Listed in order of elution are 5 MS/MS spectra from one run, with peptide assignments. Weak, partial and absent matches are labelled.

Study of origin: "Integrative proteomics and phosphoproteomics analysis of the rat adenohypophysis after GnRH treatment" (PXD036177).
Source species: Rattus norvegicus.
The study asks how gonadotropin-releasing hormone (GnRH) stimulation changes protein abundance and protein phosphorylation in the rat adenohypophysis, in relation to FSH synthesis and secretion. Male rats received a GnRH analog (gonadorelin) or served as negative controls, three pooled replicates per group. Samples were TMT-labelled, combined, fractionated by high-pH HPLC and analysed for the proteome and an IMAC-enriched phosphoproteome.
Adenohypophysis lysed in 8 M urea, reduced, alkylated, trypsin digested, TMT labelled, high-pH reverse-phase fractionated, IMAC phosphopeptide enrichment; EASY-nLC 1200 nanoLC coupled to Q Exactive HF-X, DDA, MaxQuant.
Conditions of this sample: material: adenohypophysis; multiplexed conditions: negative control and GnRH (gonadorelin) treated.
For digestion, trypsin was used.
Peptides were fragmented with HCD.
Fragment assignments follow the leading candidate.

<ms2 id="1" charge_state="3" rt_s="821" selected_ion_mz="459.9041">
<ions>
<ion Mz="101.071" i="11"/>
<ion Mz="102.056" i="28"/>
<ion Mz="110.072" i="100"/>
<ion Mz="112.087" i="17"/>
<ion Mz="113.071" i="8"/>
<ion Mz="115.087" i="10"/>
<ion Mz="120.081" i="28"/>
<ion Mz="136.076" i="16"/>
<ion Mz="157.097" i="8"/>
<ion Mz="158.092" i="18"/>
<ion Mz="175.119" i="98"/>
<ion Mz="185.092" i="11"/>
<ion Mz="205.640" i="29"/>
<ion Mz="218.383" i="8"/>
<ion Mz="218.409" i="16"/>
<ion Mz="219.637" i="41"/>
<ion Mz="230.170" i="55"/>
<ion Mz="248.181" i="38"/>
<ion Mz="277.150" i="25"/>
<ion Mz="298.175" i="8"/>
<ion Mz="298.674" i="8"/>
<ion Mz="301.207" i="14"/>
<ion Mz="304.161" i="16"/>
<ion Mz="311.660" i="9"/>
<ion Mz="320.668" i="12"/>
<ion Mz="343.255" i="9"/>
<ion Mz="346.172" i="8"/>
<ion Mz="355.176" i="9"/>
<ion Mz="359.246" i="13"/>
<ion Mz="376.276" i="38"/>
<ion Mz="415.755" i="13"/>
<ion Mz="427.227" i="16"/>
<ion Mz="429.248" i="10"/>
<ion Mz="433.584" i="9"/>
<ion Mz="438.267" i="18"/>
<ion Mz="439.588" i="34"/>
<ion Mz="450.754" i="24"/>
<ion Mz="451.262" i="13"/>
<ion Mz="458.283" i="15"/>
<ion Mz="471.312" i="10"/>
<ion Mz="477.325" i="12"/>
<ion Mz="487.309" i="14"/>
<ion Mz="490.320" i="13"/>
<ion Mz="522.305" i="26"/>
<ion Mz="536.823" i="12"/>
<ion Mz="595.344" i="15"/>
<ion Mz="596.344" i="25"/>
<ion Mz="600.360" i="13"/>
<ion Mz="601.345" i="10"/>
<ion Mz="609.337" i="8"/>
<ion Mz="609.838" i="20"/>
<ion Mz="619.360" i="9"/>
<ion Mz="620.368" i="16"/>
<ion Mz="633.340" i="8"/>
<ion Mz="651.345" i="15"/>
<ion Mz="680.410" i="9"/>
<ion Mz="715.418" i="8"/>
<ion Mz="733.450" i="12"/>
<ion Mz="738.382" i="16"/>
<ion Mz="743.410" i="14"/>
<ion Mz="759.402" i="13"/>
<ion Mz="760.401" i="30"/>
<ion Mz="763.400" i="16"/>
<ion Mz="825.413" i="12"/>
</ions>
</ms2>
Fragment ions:
  175.12 y1 +R
  522.31 y4 +YAI
  651.35 y5 +E
  738.38 y6 +S
  825.41 y7 +S
  301.21 b1 +(tmt)-A
  438.27 b2 +H
  219.64 b2 2+
  277.15 b3 2+ +D
  320.67 b4 2+ +S
  158.09 y1-NH3
  633.34 y5-H2O
  311.66 b4-H2O 2+
  355.18 b5-H2O 2+
  102.06 immonium E
  110.07 immonium H
  112.09 immonium R-NH3
  136.08 immonium Y
  230.17 cleaved tag
Candidate sequences:
  (tmt)-AHDSSEYAIR, confident
Mods: a TMT 6/10/11-plex tag on the N-terminus | Formula: C56[13C]4H93N16[15N]O20 | Mass error: +1.3 ppm | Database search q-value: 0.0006 | Neutral mass: 1376.690 Da

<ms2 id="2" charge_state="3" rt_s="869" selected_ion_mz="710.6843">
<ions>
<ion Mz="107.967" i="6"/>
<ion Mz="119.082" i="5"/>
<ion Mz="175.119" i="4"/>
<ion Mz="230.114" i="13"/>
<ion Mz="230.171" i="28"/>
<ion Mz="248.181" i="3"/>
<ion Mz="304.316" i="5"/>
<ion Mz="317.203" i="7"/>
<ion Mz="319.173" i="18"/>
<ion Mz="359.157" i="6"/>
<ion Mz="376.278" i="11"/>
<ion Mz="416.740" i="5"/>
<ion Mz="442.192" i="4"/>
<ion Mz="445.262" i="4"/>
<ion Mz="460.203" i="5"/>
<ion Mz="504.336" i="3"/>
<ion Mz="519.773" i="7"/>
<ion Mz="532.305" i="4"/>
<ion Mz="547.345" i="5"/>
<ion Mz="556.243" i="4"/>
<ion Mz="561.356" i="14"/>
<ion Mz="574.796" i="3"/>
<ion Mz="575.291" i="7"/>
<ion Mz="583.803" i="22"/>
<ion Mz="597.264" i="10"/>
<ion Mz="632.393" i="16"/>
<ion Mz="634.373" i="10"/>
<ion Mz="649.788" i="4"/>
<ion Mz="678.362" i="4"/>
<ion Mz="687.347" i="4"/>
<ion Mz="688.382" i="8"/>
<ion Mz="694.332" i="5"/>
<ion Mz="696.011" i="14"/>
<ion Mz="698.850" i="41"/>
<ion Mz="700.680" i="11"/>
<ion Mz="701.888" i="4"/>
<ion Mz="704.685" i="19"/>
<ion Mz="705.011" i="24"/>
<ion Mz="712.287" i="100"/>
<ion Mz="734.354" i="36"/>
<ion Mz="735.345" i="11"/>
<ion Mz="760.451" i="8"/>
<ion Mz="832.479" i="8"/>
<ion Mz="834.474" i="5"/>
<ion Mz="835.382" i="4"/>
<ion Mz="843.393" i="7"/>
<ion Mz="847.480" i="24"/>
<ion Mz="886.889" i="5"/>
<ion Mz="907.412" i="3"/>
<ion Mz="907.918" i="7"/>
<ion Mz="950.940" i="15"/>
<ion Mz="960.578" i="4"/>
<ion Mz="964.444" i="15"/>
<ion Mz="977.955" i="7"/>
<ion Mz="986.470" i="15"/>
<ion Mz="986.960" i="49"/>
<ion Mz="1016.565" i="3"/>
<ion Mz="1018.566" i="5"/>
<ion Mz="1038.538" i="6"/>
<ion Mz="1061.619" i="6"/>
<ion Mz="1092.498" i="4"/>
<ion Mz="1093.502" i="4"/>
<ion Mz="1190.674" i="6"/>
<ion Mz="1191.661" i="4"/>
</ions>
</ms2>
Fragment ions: -
Candidate sequences: none found
Neutral mass: 2129.031 Da

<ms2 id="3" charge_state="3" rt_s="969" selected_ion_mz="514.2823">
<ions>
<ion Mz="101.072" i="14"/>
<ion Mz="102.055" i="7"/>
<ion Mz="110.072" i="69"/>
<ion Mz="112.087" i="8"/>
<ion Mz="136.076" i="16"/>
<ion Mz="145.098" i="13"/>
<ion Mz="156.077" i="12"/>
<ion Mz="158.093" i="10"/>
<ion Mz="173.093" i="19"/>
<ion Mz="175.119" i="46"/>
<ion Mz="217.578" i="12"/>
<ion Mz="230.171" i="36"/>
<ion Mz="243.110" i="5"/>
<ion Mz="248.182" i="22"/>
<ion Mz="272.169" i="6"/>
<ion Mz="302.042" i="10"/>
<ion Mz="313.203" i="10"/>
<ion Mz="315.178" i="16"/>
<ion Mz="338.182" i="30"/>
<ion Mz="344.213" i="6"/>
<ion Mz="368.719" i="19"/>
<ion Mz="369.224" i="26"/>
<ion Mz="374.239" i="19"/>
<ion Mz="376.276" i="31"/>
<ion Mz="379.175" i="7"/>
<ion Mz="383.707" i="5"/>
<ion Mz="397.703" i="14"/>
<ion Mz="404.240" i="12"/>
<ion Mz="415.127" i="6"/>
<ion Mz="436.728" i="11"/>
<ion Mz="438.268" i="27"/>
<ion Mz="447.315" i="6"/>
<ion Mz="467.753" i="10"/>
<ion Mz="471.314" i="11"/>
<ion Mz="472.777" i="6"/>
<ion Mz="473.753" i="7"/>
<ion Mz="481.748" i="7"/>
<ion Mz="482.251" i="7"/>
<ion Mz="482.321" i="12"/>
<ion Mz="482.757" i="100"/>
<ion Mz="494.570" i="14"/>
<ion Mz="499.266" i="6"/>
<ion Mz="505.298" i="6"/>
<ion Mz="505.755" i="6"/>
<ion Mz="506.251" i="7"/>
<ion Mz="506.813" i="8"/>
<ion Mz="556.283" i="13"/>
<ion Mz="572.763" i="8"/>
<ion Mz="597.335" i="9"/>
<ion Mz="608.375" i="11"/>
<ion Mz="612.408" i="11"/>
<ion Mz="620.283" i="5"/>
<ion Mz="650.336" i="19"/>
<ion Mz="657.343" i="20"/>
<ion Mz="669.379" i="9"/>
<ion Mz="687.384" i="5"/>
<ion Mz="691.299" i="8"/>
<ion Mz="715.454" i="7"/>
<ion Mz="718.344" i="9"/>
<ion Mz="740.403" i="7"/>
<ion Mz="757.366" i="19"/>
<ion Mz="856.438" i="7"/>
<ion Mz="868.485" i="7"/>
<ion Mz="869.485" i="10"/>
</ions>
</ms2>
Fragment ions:
  175.12 y1 +R
  379.18 y3 +GM(ox)
  620.28 y6 +GPS
  471.31 b2 +(tmt)-LQ
  608.38 b3 +H
  368.72 b4 2+ +Q
  404.24 b5 2+ +A
  158.09 y1-NH3
  315.18 y3-CH4SO
  499.27 y5-CH4SO
  556.28 y6-CH4SO
  740.40 y8-CH4SO
  101.07 immonium Q
  110.07 immonium H
  112.09 immonium R-NH3
  230.17 cleaved tag
  369.22 b4 2+ isotope
Candidate sequences:
  (tmt)-LQHQAIGPSGM(ox)R at M+1, probable
  (tmt)-LQHQAIGP(ox)SGMR at M+1, unlikely
The site of the modification is ambiguous.
Mods: a TMT 6/10/11-plex tag on the N-terminus and oxidation on M11 | Formula: C62[13C]4H111N20[15N]O19S | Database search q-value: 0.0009 | Neutral mass: 1539.825 Da (M+1 peak)

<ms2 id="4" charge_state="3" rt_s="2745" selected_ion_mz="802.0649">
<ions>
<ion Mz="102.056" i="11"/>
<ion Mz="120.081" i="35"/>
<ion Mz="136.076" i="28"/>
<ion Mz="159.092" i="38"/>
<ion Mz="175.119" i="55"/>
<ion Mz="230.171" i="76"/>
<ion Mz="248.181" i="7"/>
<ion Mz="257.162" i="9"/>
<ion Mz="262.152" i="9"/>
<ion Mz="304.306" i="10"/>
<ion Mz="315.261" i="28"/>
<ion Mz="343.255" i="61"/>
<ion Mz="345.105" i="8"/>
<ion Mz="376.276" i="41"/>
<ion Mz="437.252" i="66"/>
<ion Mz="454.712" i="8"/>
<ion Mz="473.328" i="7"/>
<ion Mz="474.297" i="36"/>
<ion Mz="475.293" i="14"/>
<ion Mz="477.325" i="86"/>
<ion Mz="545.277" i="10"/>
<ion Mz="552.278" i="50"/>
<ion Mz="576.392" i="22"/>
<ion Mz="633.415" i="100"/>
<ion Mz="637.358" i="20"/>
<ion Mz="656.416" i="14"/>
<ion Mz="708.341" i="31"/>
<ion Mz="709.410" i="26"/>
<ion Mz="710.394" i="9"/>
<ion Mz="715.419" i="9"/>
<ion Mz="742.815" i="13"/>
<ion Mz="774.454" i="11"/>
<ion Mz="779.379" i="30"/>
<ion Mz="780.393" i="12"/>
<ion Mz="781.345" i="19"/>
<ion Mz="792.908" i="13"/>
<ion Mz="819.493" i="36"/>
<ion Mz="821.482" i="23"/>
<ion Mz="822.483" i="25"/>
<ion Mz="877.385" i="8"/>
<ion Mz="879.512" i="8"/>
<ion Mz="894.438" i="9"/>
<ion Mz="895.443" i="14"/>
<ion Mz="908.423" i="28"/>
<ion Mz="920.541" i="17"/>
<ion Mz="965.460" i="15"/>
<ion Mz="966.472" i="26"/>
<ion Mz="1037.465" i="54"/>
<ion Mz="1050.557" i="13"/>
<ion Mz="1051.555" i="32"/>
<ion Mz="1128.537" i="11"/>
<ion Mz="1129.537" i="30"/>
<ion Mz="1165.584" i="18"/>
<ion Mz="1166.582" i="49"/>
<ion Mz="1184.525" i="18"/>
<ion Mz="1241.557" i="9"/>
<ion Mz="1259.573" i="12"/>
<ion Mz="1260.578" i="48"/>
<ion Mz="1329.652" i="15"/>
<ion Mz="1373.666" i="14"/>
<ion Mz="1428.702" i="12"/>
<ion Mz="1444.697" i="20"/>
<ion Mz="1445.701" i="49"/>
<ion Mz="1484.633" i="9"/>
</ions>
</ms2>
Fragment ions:
  376.28 y1 +K(tmt)
  477.33 y2 +T
  576.39 y3 +V
  633.42 y4 +G
  819.49 y5 +W
  920.54 y6 +T
  545.28 b3 +(tmt)-DEA
  708.34 b4 +Y
  779.38 b5 +A
  908.42 b6 +E
  1037.47 b7 +E
  1184.53 b8 +F
  1241.56 b9 +G
  1484.63 b11 +NE
  102.06 immonium E
  120.08 immonium F
  136.08 immonium Y
  159.09 immonium W
  230.17 cleaved tag
Candidate sequences:
  (tmt)-DEAYAEEFGNETWGVTK(tmt), confident
Mods: a TMT 6/10/11-plex tag on the N-terminus and a TMT 6/10/11-plex tag on K17 | Formula: C102[13C]8H160N22[15N]2O36 | Mass error: +3.8 ppm | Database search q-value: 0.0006 | Neutral mass: 2403.173 Da

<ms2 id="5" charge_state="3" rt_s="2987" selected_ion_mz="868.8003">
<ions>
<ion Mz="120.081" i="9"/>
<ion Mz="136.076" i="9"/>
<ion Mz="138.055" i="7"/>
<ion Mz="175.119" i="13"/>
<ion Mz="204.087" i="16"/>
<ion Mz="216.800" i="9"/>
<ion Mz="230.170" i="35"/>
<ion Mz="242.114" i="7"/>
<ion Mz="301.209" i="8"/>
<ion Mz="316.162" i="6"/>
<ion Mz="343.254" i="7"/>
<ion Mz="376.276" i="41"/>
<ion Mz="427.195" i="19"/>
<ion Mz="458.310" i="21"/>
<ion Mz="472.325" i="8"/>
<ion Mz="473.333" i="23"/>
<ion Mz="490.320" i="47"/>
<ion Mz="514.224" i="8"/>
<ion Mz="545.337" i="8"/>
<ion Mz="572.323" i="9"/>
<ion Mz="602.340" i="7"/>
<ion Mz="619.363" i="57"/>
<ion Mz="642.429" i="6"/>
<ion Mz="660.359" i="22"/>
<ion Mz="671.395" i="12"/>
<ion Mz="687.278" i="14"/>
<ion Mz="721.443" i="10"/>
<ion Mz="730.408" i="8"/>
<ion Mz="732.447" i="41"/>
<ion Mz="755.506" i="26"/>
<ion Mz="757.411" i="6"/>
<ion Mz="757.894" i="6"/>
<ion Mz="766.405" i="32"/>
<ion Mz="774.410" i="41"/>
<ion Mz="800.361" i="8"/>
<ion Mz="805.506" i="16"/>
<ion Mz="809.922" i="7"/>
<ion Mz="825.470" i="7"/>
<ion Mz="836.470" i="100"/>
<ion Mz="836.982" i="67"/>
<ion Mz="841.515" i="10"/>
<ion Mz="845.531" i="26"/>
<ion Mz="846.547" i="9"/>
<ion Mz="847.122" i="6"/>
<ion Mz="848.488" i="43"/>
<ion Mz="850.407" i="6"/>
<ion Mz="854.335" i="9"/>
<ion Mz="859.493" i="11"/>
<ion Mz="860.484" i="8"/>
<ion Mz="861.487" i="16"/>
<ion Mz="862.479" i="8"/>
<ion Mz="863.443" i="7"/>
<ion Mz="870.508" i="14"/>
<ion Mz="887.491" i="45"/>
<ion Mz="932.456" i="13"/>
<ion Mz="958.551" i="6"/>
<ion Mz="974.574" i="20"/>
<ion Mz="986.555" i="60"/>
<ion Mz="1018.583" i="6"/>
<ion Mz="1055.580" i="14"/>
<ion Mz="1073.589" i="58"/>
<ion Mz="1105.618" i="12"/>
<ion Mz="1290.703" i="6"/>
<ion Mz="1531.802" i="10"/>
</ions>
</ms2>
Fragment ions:
  376.28 y1 +K(tmt)
  490.32 y2 +N
  619.36 y3 +E
  732.45 y4 +L
  845.53 y5 +L
  974.57 y6 +E
  1105.62 y7 +M
  1290.70 y9 +GQ
  1531.80 y12 +PGS
  766.41 y12 2+
  809.92 y13 2+ +S
  301.21 b1 +(tmt)-A
  545.34 b3 +ML
  660.36 b4 +N(deam)
  774.41 b5 +N
  887.49 b6 +L
  986.56 b7 +V
  1073.59 b8 +S
  602.34 y3-NH3
  757.89 y12-NH3 2+
  1055.58 b8-H2O
  859.49 a6
  242.11 int. SPG
  427.20 int. PGSGQ
  230.17 cleaved tag
Candidate sequences:
  (tmt)-AMLN(deam)NLVSPGSGQMELLENK(tmt), confident
Mods: a TMT 6/10/11-plex tag on the N-terminus, deamidation on N4 and a TMT 6/10/11-plex tag on K20 | Formula: C106[13C]8H192N26[15N]2O36S2 | Mass error: +3.3 ppm | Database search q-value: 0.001 | Neutral mass: 2603.379 Da